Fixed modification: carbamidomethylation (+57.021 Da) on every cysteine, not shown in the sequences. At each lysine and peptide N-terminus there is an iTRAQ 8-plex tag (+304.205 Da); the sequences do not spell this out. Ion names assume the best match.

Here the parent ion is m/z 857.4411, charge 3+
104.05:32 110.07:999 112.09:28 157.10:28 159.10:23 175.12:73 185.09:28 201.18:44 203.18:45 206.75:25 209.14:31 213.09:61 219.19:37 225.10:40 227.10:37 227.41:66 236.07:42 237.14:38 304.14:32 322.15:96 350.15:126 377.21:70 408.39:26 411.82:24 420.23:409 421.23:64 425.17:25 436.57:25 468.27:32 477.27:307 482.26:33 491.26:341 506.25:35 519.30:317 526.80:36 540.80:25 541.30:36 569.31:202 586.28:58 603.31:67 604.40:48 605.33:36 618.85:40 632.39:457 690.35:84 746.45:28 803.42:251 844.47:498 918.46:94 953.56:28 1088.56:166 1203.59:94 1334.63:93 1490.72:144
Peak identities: 175.12 (y1); 377.21 (y3); 603.31 (y5); 690.35 (y6); 803.42 (y7); 918.46 (y8); 1088.56 (y10); 1203.59 (y11); 1334.63 (y12); 1490.72 (y14); 420.23 (b1); 519.30 (b2); 632.39 (b3); 844.47 (b5); 491.26 (b6²⁺); 540.80 (b7²⁺); 569.31 (b8²⁺); 618.85 (b9²⁺); 586.28 (y5-NH3); 482.26 (b6-H2O²⁺); 604.40 (a3); 157.10 (VG internal); 185.09 (SP internal); 209.14 (HV-CO internal); 213.09 (PD internal); 227.10 (PE internal); 237.14 (HV internal); 350.15 (PDH internal); 104.05 (Imm-M); 110.07 (Imm-H); 112.09 (Imm-R-NH3)
Plausible peptides: {"DVLPDHVGVMDGIDLSPETTR": "99%"}
Modifications: only the fixed ones; Theoretical neutral mass: 2569.3001 Da; Precursor mass error: +0.5 ppm; Bonds covered: 16 of 20; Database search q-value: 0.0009; From protein: EPM2A interacting protein 1 (EPM2AIP1, A0A452DST6); Residues: 132-152; Organism: Capra hircus; Stretches of unproven order: P4-D5, G12-I13, P17-E18

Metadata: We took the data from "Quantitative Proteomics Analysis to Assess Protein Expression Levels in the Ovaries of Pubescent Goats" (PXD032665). The biological source of the sample is Capra hircus. Sample details: strain: Anhui white goat; material: ovary; itraq mix: prepubertal and pubertal ovaries. Digestion of the proteins employed trypsin. The mass spectrometer was Q Exactive HF.